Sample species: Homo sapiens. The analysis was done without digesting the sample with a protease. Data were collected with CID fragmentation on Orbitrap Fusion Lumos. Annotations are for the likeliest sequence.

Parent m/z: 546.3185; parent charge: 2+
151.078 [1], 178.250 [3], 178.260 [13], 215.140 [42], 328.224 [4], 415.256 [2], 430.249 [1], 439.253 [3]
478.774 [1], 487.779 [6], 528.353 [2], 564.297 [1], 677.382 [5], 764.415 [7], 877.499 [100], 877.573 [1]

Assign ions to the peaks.
215.140 (y(2)) | 328.224 (y(3)) | 415.256 (y(4)) | 564.297 (b(4)) | 677.382 (b(5)) | 764.415 (b(6)) | 877.499 (b(7)) | 439.253 (b(7)^2) | 487.779 (b(8)^2) | 430.249 (b(7)-H2O^2) | 478.774 (b(8)-H2O^2)

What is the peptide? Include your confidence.
M(ox)RLFLSLPV
ID confidence: near certain

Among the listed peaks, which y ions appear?
y2, y3 and y4.

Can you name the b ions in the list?
b4, b5, b6, b7 and b8.

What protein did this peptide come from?
Apolipoprotein C-I (APOC1, P02654), residues 1 to 9.

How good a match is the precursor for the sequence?
The calculated m/z comes out at 546.3177, for an error of +1.4 ppm.